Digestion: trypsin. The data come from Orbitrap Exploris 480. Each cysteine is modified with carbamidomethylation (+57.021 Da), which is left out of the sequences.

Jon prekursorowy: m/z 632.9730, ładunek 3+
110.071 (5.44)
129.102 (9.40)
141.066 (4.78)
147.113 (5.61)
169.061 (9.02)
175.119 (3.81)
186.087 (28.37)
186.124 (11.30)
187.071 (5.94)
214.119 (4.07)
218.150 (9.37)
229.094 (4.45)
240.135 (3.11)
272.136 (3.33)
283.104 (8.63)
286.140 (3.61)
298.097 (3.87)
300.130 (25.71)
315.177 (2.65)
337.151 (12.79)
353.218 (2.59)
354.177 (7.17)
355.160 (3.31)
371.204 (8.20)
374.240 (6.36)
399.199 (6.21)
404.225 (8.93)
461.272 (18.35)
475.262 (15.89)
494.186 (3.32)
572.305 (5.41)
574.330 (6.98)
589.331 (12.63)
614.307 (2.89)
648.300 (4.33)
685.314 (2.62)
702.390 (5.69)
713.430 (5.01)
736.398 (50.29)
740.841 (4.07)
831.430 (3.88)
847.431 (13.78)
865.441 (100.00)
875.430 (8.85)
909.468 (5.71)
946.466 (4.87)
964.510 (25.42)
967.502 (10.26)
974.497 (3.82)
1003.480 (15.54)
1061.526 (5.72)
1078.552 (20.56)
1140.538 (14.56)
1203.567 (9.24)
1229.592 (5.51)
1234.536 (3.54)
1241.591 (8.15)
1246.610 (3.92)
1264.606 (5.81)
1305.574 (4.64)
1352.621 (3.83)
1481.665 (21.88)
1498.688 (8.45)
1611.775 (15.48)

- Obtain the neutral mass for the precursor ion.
  (m/z − 1.00728) × 3 = 1895.897 Da.

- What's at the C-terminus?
  R (arginine).

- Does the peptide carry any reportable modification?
  No, there is none to report.

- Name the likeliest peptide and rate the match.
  {"EGVIQETHGDEGAVAGATR": "almost certain, 99%"}

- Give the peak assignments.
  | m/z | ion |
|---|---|
| 175.119 | y1 |
| 404.225 | y4 |
| 475.262 | y5 |
| 574.330 | y6 |
| 702.390 | y8 |
| 831.430 | y9 |
| 946.466 | y10 |
| 1003.480 | y11 |
| 1140.538 | y12 |
| 1241.591 | y13 |
| 1498.688 | y15 |
| 1611.775 | y16 |
| 187.071 | b2 |
| 286.140 | b3 |
| 1352.621 | y14-18 |
| 1481.665 | y15-17 |
| 740.841 | y15-18^2 |
| 875.430 | y18-18^2 |
| 169.061 | b2-18 |
| 1234.536 | b12-18 |
| 1305.574 | b13-18 |
| 110.071 | Imm-H |

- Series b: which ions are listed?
  b2 and b3.

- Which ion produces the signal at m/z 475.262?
  mz=475.262; ion=y5; description=the last 5 residues (AGATR), charge 1+

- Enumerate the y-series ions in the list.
  y1, y4, y5, y6, y8, y9, y10, y11, y12, y13, y15 and y16.